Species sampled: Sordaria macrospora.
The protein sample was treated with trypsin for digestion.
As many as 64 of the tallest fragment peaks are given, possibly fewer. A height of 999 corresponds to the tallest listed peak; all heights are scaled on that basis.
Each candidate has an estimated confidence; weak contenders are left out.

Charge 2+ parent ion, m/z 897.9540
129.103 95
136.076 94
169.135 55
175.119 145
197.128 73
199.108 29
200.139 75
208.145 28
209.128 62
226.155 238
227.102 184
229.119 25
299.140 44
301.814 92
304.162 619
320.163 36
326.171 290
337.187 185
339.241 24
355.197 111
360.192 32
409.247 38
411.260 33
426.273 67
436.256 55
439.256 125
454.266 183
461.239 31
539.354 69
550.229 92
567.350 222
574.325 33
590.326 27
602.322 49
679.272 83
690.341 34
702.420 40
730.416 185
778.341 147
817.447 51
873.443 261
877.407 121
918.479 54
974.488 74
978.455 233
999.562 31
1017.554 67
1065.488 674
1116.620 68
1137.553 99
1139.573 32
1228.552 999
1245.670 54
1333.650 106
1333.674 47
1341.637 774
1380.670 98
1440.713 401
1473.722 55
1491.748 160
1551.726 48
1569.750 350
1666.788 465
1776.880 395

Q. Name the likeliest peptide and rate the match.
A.
1. KPEVLYSTVVEMDER (near certain)

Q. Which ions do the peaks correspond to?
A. {"y10": 1228.552, "y11": 1341.637, "y9": 1065.488, "y2": 304.162, "y14": 1666.788, "y12": 1440.713, "y13": 1569.750, "PEV internal": 326.171, "b2": 226.155, "y8": 978.455, "b5": 567.350, "b3-H2O": 337.187, "b6": 730.416, "PE internal": 227.102, "b4": 454.266, "b13": 1491.748, "y6": 778.341, "y1": 175.119, "PEVL internal": 439.256, "y7": 877.407, "b3": 355.197, "Y immonium": 136.076, "y4": 550.229, "y5": 679.272, "a5": 539.354, "b10": 1116.620, "b9": 1017.554, "a4": 426.273, "b2-NH3": 209.128, "b4-H2O": 436.256, "b13-H2O": 1473.722, "b11": 1245.670, "b7": 817.447, "PEVLY internal": 602.322, "y13-H2O": 1551.726, "a6": 702.420, "PE-CO internal": 199.108, "b2-H2O": 208.145, "EV internal": 229.119}